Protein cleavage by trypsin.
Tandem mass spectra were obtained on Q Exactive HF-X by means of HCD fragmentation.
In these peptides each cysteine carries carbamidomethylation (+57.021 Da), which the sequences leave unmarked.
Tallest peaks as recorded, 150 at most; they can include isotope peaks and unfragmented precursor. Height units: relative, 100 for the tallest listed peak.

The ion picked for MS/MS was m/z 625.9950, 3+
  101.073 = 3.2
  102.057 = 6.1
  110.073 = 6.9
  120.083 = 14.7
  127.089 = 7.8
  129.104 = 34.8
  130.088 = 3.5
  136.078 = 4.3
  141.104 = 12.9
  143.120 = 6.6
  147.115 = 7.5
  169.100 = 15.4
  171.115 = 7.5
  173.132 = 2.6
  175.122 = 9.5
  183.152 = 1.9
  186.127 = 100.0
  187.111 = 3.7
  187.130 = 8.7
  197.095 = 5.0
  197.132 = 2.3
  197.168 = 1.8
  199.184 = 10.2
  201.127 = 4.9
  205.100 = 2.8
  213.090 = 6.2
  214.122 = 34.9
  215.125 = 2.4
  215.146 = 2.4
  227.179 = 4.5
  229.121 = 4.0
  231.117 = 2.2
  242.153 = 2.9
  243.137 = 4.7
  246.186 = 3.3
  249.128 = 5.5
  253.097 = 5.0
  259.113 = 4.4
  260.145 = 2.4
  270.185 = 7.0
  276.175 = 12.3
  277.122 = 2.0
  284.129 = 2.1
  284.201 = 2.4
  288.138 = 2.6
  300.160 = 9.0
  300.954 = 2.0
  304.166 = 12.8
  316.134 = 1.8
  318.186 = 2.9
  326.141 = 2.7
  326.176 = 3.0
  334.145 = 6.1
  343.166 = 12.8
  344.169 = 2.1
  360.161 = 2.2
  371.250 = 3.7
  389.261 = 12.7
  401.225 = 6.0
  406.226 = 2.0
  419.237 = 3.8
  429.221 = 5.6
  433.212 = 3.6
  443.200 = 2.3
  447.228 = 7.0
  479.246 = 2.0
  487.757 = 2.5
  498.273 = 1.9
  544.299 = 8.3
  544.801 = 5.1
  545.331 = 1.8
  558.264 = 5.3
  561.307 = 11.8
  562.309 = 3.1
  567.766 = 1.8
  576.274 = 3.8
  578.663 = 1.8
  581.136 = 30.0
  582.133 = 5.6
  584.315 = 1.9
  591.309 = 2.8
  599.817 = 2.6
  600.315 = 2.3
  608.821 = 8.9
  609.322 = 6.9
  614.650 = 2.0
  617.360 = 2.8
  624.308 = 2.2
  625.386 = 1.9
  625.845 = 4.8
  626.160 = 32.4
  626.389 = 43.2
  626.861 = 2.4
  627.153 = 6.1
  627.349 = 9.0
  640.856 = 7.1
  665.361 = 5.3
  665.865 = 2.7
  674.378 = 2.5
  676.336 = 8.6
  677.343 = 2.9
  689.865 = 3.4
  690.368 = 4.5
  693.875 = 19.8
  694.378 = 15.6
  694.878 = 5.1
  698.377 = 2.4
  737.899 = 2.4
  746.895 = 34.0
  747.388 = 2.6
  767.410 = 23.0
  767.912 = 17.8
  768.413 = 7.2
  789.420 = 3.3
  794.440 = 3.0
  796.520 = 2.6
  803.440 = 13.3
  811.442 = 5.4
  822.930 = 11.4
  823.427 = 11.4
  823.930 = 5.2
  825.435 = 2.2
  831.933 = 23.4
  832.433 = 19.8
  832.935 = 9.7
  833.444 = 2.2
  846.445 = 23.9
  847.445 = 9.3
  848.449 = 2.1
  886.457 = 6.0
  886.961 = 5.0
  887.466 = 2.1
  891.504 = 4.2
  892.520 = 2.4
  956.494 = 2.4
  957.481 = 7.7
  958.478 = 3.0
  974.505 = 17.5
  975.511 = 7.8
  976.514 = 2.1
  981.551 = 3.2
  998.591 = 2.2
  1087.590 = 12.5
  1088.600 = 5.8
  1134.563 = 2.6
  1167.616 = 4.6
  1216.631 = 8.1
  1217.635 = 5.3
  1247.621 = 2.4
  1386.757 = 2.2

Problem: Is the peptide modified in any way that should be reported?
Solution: No.

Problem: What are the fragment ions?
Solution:
175.122 y1
304.166 y2
433.212 y3
561.307 y4
676.336 y5
789.420 y6
846.445 y7
974.505 y8
487.757 y8^2+
1087.590 y9
544.299 y9^2+
1216.631 y10
608.821 y10^2+
665.361 y11^2+
693.875 y12^2+
767.410 y13^2+
831.933 y14^2+
214.122 b2
343.166 b3
956.494 y8-18
957.481 y8-17
479.246 y8-17^2+
599.817 y10-18^2+
822.930 y14-18^2+
197.095 b2-17
326.141 b3-17
186.127 a2
143.120 internal-GL-28
171.115 internal-GL
201.127 internal-VE-28
205.100 internal-FG
229.121 internal-VE
242.153 internal-IQ
243.137 internal-LE
249.128 internal-EF-28
259.113 internal-EF-18
277.122 internal-EF
300.160 internal-GLE
316.134 internal-EFG-18
318.186 internal-FGL
334.145 internal-EFG
447.228 internal-EFGL
101.073 imm. Q
102.057 imm. E
120.083 imm. F
187.130 a2 isotope
215.125 b2 isotope
344.169 b3 isotope
544.801 y9^2+ isotope
562.309 y4 isotope
600.315 y10-18^2+ isotope
609.322 y10^2+ isotope
665.865 y11^2+ isotope
677.343 y5 isotope
694.378 y12^2+ isotope
694.878 y12^2+ 2nd isotope
767.912 y13^2+ isotope
768.413 y13^2+ 2nd isotope
823.427 y14-18^2+ isotope
823.930 y14-18^2+ 2nd isotope
832.433 y14^2+ isotope
832.935 y14^2+ 2nd isotope
833.444 y14^2+ 3rd isotope
847.445 y7 isotope
848.449 y7 2nd isotope
958.478 y8-17 isotope
975.511 y8 isotope
976.514 y8 2nd isotope
1088.600 y9 isotope
1217.635 y10 isotope

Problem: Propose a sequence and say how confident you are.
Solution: NVEFGLEIQGIDKEER
ID confidence: secure
Close rivals: none in contention